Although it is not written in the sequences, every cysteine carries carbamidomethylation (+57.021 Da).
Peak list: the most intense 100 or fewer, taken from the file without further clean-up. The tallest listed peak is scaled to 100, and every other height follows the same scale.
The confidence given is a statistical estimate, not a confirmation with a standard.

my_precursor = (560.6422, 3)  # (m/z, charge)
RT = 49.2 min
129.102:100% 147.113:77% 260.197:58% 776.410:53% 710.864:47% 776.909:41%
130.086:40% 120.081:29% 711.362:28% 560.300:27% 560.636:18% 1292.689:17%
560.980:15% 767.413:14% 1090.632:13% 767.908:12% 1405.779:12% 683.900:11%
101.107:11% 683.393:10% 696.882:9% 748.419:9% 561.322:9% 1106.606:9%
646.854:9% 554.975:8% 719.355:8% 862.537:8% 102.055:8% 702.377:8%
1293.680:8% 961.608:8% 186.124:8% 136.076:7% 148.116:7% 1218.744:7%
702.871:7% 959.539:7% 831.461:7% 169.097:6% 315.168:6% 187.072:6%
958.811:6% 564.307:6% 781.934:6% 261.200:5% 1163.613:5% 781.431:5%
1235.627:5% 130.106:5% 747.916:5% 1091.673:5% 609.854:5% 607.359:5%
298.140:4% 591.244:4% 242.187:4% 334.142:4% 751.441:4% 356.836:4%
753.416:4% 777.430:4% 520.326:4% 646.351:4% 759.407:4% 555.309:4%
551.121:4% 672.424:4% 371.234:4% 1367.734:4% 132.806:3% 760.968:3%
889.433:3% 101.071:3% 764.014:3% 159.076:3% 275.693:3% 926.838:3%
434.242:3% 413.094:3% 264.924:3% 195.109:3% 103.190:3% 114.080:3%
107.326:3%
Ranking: {"KGEFQEVVRAFELK": "confident, 99%"}
Formula: C77H122N20O22; Theoretical neutral mass: 1678.9043 Da; Share of listed intensity explained: 67%; Protein: Transducin beta-like protein 2 (TBL2, Q9Y4P3); Residues: 263-276; Neutral mass: 1678.905 Da; Order not shown by the fragments: E6-R9, A10-F11
Assignments: 147.113 (y1), 260.197 (y2), 607.359 (y5), 1090.632 (y9), 609.854 (y10(2+)), 683.393 (y11(2+)), 747.916 (y12(2+)), 776.410 (y13(2+)), 186.124 (b2), 315.168 (b3), 646.351 (b11(2+)), 710.864 (b12(2+)), 767.413 (b13(2+)), 129.102 (y1-H2O), 130.086 (y1-NH3), 242.187 (y2-H2O), 371.234 (y3-H2O), 169.097 (b2-NH3), 298.140 (b3-NH3), 564.307 (b10-NH3(2+)), 101.107 (a1), 554.975 (precursor-NH3(3+)), 159.076 (internal-GE-CO), 187.072 (internal-GE), 334.142 (internal-GEF), 101.071 (Imm-Q), 102.055 (Imm-E), 120.081 (Imm-F), 130.106 (y1-H2O isotope), 148.116 (y1 isotope), 261.200 (y2 isotope), 555.309 (precursor-NH3(3+) isotope), 683.900 (y11(2+) isotope), 711.362 (b12(2+) isotope), 767.908 (b13(2+) isotope), 776.909 (y13(2+) isotope)

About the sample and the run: Sample species: Homo sapiens. Digestion enzyme: trypsin. MS/MS fragmentation: HCD.